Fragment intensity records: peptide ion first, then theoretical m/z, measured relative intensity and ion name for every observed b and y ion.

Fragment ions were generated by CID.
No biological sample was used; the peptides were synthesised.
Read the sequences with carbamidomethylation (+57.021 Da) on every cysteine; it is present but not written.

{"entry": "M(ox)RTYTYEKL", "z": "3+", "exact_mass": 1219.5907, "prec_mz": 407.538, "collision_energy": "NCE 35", "ions": [[132.102, 0.069, "y1"], [260.197, 0.034, "y2"], [276.655, 0.414, "y4++"], [284.631, 0.103, "b4++"], [304.144, 0.034, "b2"], [327.179, 0.552, "y5++"], [335.155, 1.000, "b5++"], [389.239, 0.517, "y3"], [545.255, 0.138, "b8++"], [552.303, 1.000, "y4"], [568.255, 0.379, "b4"], [653.350, 0.241, "y5"], [669.302, 0.207, "b5"]]}

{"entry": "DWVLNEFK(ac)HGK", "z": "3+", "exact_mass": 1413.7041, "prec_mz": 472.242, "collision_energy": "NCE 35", "ions": [[256.153, 0.010, "y4++"], [302.114, 0.170, "b2"], [401.182, 0.040, "b3"], [451.230, 0.040, "y7++"], [507.772, 0.220, "y8++"], [557.306, 1.000, "y9++"]]}

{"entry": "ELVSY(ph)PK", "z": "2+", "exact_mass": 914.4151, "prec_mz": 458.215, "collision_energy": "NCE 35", "ions": [[243.134, 0.080, "b2"], [244.166, 0.340, "y2"], [337.151, 0.390, "y5++"], [342.202, 0.040, "b3"], [393.694, 0.030, "y6++"], [487.195, 0.210, "y3"], [574.227, 1.000, "y4"], [673.296, 0.230, "y5"]]}

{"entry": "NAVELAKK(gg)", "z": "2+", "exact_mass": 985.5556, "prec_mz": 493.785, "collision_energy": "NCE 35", "ions": [[186.087, 0.150, "b2"], [261.156, 0.110, "y1"], [285.156, 0.500, "b3"], [351.711, 0.020, "y5++"], [389.251, 0.150, "y2"], [401.245, 0.140, "y6++"], [414.198, 0.160, "b4"], [436.764, 0.160, "y7++"], [460.288, 0.310, "y3"], [527.282, 0.110, "b5"], [573.372, 0.330, "y4"], [598.320, 0.120, "b6"], [702.414, 1.000, "y5"], [726.414, 0.050, "b7"], [801.483, 0.400, "y6"], [872.520, 0.010, "y7"]]}

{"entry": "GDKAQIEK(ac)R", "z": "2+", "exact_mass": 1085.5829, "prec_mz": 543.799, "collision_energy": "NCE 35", "ions": [[175.119, 0.070, "y1"], [301.151, 0.090, "b3"], [345.224, 0.290, "y2"], [372.188, 0.380, "b4"], [393.727, 0.020, "y6++"], [456.743, 0.050, "b8++"], [457.775, 1.000, "y7++"], [474.267, 0.610, "y3"], [500.246, 0.190, "b5"], [515.288, 0.390, "y8++"], [587.351, 0.640, "y4"], [613.330, 0.260, "b6"], [715.410, 0.860, "y5"], [742.373, 0.110, "b7"], [786.447, 0.940, "y6"], [912.479, 0.100, "b8"], [914.542, 0.020, "y7"]]}

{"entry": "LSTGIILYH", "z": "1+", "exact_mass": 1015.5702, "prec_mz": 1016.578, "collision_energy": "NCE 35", "ions": [[302.171, 0.016, "b3"], [319.140, 0.387, "y2"], [359.193, 0.032, "b4"], [432.224, 0.726, "y3"], [472.277, 0.210, "b5"], [545.308, 0.564, "y4"], [585.361, 0.903, "b6"], [658.392, 0.097, "y5"], [698.445, 0.758, "b7"], [715.414, 0.677, "y6"], [816.461, 1.000, "y7"], [861.508, 1.000, "b8"], [903.493, 0.032, "y8"]]}

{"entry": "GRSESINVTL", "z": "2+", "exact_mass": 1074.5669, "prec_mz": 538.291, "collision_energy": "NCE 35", "ions": [[214.130, 0.020, "b2"], [233.150, 0.390, "y2"], [315.664, 0.010, "b6++"], [332.218, 0.030, "y3"], [372.685, 0.010, "b7++"], [422.220, 0.200, "b8++"], [430.204, 0.020, "b4"], [446.261, 0.080, "y4"], [472.743, 1.000, "b9++"], [509.780, 0.030, "y9++"], [517.237, 0.010, "b5"], [630.321, 0.120, "b6"], [646.377, 0.010, "y6"], [744.363, 0.090, "b7"], [843.432, 0.780, "b8"], [944.480, 0.070, "b9"]]}

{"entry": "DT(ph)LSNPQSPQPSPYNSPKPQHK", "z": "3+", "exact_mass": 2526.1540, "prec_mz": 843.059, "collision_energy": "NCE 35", "ions": [[284.172, 0.088, "y2"], [367.719, 0.013, "y6++"], [410.132, 0.062, "b3"], [411.235, 0.038, "y7++"], [412.230, 0.025, "y3"], [468.257, 0.050, "y8++"], [497.164, 0.050, "b4"], [509.283, 0.075, "y4"], [549.788, 0.013, "y9++"], [598.315, 0.150, "y10++"], [611.207, 0.113, "b5"], [637.378, 0.025, "y5"], [641.831, 0.075, "y11++"], [690.357, 0.712, "y12++"], [708.260, 0.025, "b6"], [734.431, 0.075, "y6"], [754.386, 0.038, "y13++"], [802.913, 0.687, "y14++"], [821.463, 0.038, "y7"], [846.429, 0.050, "y15++"], [910.458, 0.050, "y16++"], [923.351, 0.062, "b8"], [935.506, 0.013, "y8"], [958.984, 1.000, "y17++"], [1016.006, 0.350, "y18++"], [1059.522, 0.125, "y19++"], [1098.569, 0.088, "y9"], [1116.064, 0.050, "y20++"], [1148.462, 0.062, "b10"], [1191.031, 0.025, "b21++"], [1195.622, 0.025, "y10"], [1379.707, 0.038, "y12"]]}

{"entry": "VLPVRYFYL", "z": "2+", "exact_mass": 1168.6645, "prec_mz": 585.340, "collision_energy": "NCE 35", "ions": [[213.160, 0.050, "b2"], [295.165, 0.050, "y2"], [479.263, 1.000, "y7++"], [519.792, 0.150, "b8++"], [565.382, 0.010, "b5"], [875.514, 0.060, "b7"], [957.519, 0.240, "y7"], [1038.577, 0.020, "b8"]]}

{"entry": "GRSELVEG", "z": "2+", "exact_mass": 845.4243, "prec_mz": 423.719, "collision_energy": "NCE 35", "ions": [[205.082, 0.180, "y2"], [304.150, 0.030, "y3"], [321.682, 0.090, "b6++"], [386.203, 1.000, "b7++"], [395.209, 0.030, "y7++"], [417.234, 0.260, "y4"], [543.289, 0.060, "b5"], [642.357, 0.550, "b6"]]}

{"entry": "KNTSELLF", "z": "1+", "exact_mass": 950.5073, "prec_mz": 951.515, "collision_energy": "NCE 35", "ions": [[431.225, 0.020, "b4"], [560.267, 0.070, "b5"], [673.352, 0.260, "b6"], [709.377, 0.010, "y6"], [786.436, 1.000, "b7"], [823.420, 0.020, "y7"]]}

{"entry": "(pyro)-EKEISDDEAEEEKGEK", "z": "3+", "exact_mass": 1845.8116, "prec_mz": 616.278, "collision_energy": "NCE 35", "ions": [[231.140, 0.030, "y4++"], [240.134, 0.180, "b2"], [241.634, 0.030, "b4++"], [295.661, 0.010, "y5++"], [333.177, 0.120, "y3"], [360.182, 0.020, "y6++"], [369.177, 0.130, "b3"], [424.703, 0.040, "y7++"], [460.222, 0.210, "y8++"], [461.272, 0.090, "y4"], [464.698, 0.060, "b8++"], [482.261, 0.220, "b4"], [500.217, 0.010, "b9++"], [524.743, 0.200, "y9++"], [569.293, 0.030, "b5"], [582.257, 0.190, "y10++"], [590.314, 0.100, "y5"], [629.260, 0.010, "b11++"], [639.770, 0.120, "y11++"], [683.286, 1.000, "y12++"], [684.320, 0.930, "b6"], [719.357, 0.200, "y6"], [739.828, 0.370, "y13++"], [786.339, 0.040, "b14++"], [799.347, 0.110, "b7"], [804.350, 0.900, "y14++"], [848.400, 0.180, "y7"], [850.860, 0.070, "b15++"], [919.437, 0.130, "y8"], [928.389, 0.100, "b8"], [999.427, 0.040, "b9"], [1048.479, 0.030, "y9"], [1128.469, 0.030, "b10"], [1163.506, 0.020, "y10"], [1257.512, 0.020, "b11"], [1365.565, 0.010, "y12"], [1386.554, 0.020, "b12"]]}

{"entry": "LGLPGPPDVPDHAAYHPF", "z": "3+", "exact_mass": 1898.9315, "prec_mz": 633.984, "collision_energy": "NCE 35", "ions": [[263.139, 0.040, "y2"], [284.197, 0.040, "b3"], [438.271, 0.020, "b5"], [527.741, 0.020, "y9++"], [577.275, 0.460, "y10++"], [683.315, 0.060, "y12++"], [731.841, 0.120, "y13++"], [747.404, 0.040, "b8"], [760.352, 0.080, "y14++"], [808.878, 1.000, "y15++"], [819.407, 0.040, "b16++"]]}